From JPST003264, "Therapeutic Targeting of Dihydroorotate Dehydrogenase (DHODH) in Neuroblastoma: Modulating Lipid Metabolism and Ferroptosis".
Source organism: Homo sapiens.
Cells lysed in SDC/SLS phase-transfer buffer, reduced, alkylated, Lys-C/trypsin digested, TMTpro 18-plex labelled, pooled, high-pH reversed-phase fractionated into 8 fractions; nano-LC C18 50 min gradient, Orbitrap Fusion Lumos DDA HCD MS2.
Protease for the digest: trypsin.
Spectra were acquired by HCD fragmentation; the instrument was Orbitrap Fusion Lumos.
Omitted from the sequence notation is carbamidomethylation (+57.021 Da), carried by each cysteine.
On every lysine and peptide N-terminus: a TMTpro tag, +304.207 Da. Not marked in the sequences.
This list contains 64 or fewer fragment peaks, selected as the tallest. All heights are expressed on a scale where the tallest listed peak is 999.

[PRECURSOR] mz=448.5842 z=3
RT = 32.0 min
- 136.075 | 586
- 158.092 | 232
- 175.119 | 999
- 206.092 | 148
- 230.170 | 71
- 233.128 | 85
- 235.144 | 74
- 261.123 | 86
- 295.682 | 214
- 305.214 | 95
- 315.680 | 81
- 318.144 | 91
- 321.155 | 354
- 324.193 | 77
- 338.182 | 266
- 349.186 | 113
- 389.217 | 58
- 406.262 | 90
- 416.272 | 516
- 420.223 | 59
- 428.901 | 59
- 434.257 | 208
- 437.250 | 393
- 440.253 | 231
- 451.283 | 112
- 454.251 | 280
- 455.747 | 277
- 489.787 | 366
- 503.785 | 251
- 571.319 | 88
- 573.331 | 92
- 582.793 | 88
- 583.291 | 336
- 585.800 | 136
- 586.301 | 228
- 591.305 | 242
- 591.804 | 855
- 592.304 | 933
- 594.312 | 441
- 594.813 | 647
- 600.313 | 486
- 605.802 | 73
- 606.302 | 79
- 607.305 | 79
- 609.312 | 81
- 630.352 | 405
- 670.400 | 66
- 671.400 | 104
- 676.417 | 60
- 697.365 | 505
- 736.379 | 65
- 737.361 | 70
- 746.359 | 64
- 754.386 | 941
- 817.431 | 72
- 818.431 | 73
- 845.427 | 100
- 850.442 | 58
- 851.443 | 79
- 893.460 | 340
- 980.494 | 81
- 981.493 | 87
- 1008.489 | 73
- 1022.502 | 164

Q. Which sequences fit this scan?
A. ERGPYVYR 0.99

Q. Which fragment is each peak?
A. 175.119 (y1) | 754.386 (y6) | 136.075 (imm Y) | 697.365 (y5) | 600.313 (y4) | 630.352 (b3-NH3) | 437.250 (y3) | 321.155 (y2-NH3) | 893.460 (y7-NH3) | 583.291 (y4-NH3) | 454.251 (b5++) | 455.747 (y7++) | 338.182 (y2) | 503.785 (b6++) | 158.092 (y1-NH3) | 295.682 (b2++) | 434.257 (b1) | 349.186 (y5++) | 305.214 (whole tag) | 573.331 (b2-NH3) | 318.144 (int. GPY) | 406.262 (a1) | 261.123 (int. PY) | 233.128 (y5+++) | 315.680 (b3-NH3++) | 324.193 (b3++) | 737.361 (y6-NH3) | 420.223 (y3-NH3)